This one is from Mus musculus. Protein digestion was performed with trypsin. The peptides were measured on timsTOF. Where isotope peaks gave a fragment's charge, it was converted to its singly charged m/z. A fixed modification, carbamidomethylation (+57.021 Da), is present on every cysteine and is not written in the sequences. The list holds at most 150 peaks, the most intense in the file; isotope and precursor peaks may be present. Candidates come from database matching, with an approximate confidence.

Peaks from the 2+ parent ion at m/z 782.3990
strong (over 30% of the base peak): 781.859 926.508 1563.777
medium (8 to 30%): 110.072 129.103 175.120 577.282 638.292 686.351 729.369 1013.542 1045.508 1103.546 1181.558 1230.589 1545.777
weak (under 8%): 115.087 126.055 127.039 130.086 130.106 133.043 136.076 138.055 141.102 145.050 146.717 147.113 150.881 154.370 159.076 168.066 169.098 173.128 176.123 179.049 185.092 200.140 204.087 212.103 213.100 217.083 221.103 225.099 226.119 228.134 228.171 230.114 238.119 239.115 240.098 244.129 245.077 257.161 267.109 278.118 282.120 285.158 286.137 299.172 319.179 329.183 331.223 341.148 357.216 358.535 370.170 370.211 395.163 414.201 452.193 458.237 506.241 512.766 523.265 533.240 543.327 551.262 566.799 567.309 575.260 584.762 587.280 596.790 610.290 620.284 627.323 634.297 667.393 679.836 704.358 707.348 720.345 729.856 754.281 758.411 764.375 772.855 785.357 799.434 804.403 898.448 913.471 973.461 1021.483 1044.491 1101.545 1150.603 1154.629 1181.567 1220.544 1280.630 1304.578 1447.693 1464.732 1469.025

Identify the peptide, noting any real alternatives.
* VGGAEHSPASQPSLAR: 99%

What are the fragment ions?
immonium H 110.072
a2 129.103
a2 M+1 130.106
y1 175.120
y1 M+1 176.123
a4 257.161
b4 285.158
b5 414.201
a6 523.265
y5 543.327
b6 551.262
y11-H2O++ 566.799
b7-H2O 620.284
b7 638.292
y14++ 704.358
y7 758.411
y9 926.508
y10 1013.542
b11 1021.483
y11 1150.603
y15-NH3 1447.693
y15 1464.732

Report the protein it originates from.
Lipase maturation factor 1 (Lmf1, Q3U3R4), residues 20 to 35.

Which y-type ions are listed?
y1, y5, y7, y9, y10, y11, y14 and y15.